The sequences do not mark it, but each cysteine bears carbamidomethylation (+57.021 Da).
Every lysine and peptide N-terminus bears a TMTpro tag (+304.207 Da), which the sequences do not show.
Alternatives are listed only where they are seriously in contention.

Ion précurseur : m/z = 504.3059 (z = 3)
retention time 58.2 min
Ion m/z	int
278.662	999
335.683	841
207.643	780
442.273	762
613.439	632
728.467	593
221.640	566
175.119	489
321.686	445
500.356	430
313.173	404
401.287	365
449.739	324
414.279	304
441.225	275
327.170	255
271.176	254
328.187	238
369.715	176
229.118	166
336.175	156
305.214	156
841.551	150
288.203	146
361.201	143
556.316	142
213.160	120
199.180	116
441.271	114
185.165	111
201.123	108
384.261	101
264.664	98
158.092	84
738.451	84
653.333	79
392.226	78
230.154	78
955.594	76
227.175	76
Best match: HNNLDLVIIR (99%)
Modifications: only the fixed ones | Precursor error: +0.4 ppm | Share of listed intensity explained: 79% | Bond coverage: 9 of 9 | From protein: Isocitrate dehydrogenase [NAD] subunit beta, mitochondrial (Idh3B, Q68FX0) | Residues: 155-164 | Species: Rattus norvegicus | Measured neutral mass: 1509.896 Da | Order not shown by the fragments: none
Annotation: y1 175.119 | y2 288.203 | y3 401.287 | y4 500.356 | y5 613.439 | y6 728.467 | y7 841.551 | y8 955.594 | b1 442.273 | b1++ 221.640 | b2 556.316 | b2++ 278.662 | b3++ 335.683 | b4++ 392.226 | b5++ 449.739 | y1-NH3 158.092 | y2-NH3 271.176 | y3-NH3 384.261 | b3-NH3 653.333 | b3-NH3++ 327.170 | b5-NH3++ 441.225 | a1 414.279 | internal-LV-CO 185.165 | internal-II-CO 199.180 | internal-LD-CO 201.123 | internal-LV 213.160 | internal-II 227.175 | internal-LD 229.118 | internal-DLV 328.187 | internal-LDLV 441.271 | intact tag 305.214

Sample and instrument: The specimen is from Rattus norvegicus. Experimental condition: material: whole brain. The enzyme used for digestion was trypsin. Instrument: Orbitrap Fusion (fragmentation by HCD).